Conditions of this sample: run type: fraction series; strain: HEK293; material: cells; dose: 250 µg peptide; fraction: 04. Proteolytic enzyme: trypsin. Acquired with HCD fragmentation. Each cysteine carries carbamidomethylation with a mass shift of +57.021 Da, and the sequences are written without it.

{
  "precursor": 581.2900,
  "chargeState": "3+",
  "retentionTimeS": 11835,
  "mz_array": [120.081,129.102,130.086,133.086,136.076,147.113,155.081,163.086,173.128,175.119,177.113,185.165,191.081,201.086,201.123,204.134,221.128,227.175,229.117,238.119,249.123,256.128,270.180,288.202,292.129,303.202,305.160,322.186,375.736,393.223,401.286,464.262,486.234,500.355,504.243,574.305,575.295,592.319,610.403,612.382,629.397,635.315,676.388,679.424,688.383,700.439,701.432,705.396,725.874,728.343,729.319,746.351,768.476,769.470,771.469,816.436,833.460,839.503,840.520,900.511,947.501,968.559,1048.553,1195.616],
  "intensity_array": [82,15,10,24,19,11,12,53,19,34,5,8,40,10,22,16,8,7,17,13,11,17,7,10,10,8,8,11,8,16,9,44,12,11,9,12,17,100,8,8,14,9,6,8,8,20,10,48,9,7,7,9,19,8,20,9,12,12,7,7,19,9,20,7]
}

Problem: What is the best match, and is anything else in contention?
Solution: (+43.01)-FTPGTFTNQIQAAFR
Reliability: very high
Other possibilities: -

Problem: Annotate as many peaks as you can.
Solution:
imm(F): 120.08
internal-PG: 155.08
a1: 163.09
y1: 175.12
b1: 191.08
internal-TF-CO: 221.13
internal-TPG-H2O: 238.12
internal-TF: 249.12
internal-TPG: 256.13
b2: 292.13
y2-NH3: 305.16
y2: 322.19
y3: 393.22
y4: 464.26
internal-PGTFT: 504.24
y5: 592.32
y6-NH3: 688.38
y6: 705.40
y13 2+: 725.87
y7-NH3: 816.44
y7: 833.46
y8: 947.50
y9: 1048.55
y10: 1195.62

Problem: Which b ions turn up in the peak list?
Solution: b1 and b2.